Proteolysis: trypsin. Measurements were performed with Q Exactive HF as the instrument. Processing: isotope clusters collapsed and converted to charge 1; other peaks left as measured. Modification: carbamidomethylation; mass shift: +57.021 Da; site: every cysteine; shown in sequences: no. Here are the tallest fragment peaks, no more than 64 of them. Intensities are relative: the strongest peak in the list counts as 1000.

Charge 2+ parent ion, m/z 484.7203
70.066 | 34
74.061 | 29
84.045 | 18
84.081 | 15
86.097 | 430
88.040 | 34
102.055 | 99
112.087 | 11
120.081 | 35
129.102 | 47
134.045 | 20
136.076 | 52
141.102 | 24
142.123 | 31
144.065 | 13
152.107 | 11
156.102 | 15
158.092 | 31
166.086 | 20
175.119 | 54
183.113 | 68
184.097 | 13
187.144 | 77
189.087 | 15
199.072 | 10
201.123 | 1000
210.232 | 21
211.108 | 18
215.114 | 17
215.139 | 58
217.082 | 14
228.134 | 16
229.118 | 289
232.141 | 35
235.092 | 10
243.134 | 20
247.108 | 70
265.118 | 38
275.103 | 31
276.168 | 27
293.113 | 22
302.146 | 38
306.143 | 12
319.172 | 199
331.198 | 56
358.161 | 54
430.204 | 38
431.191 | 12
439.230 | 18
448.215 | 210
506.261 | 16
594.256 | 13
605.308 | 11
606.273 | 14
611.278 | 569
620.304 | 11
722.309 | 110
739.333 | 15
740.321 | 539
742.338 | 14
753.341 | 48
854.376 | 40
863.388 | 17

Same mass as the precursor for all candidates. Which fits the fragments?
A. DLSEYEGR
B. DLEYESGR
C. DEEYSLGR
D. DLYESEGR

Candidate B.

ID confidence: very strong
Peak identities:
| m/z | ion |
|---|---|
| 84.045 | imm E-H2O |
| 86.097 | imm L/I |
| 88.040 | a1 |
| 102.055 | imm E |
| 112.087 | imm R-NH3 |
| 136.076 | imm Y |
| 158.092 | y1-NH3 |
| 175.119 | y1 |
| 189.087 | int(ES-CO) |
| 199.072 | int(ES-H2O) |
| 201.123 | a2 |
| 211.108 | b2-H2O |
| 215.114 | y2-NH3 |
| 215.139 | int(LE-CO) |
| 217.082 | int(ES) |
| 229.118 | b2 |
| 232.141 | y2 |
| 243.134 | int(LE) |
| 265.118 | int(EY-CO) |
| 275.103 | int(EY-H2O) |
| 293.113 | int(EY) |
| 302.146 | y3-NH3 |
| 306.143 | y5^2 |
| 319.172 | y3 |
| 358.161 | b3 |
| 430.204 | y4-H2O |
| 431.191 | y4-NH3 |
| 448.215 | y4 |
| 594.256 | y5-NH3 |
| 611.278 | y5 |
| 722.309 | y6-H2O |
| 740.321 | y6 |